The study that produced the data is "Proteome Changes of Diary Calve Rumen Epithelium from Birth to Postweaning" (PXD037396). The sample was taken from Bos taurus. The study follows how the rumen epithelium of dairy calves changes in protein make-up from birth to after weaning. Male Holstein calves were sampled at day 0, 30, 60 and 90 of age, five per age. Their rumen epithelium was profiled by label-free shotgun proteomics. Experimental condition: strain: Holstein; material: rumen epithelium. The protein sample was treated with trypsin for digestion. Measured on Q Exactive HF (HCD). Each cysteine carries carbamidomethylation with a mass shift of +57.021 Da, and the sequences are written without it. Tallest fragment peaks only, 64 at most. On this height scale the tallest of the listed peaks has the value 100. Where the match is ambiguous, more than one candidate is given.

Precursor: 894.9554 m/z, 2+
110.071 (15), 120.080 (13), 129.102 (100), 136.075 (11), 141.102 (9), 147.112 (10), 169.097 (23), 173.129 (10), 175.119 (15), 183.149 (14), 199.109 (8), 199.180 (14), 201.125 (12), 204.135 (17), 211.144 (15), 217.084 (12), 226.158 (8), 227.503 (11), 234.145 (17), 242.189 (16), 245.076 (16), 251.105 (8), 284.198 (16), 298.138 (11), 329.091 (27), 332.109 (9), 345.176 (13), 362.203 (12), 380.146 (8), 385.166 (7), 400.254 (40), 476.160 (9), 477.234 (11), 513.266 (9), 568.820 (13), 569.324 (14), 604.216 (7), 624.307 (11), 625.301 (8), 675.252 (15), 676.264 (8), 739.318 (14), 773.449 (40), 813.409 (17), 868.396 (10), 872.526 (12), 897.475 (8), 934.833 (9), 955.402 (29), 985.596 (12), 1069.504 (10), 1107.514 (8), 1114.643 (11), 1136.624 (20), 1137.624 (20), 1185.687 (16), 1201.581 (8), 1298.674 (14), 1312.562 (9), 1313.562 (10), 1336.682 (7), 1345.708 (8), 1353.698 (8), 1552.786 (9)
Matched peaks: 175.119: y1 +R, 773.449: y7, 872.526: y8 +V, 985.596: y9 +I, 1114.643: y10 +E, 1185.687: y11 +A, 329.091: b3 +[Gln->pyro-Glu]-QGC, 476.160: b4 +F, 604.216: b5 +Q, 675.252: b6 +A, 120.080: imm. F
Best match: [Gln->pyro-Glu]-QGCFQAEIVPVTTTVR (confidence 99%)
Calculated mass: 1787.8876 Da | Precursor mass error: +4.8 ppm | Intensity explained: 19% | Bonds covered: 8 of 15 | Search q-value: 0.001 | From protein: Acetyl-CoA acyltransferase 1 (ACAA1, Q3ZC41) | Order not shown by the fragments: Q1-C3, P10-V15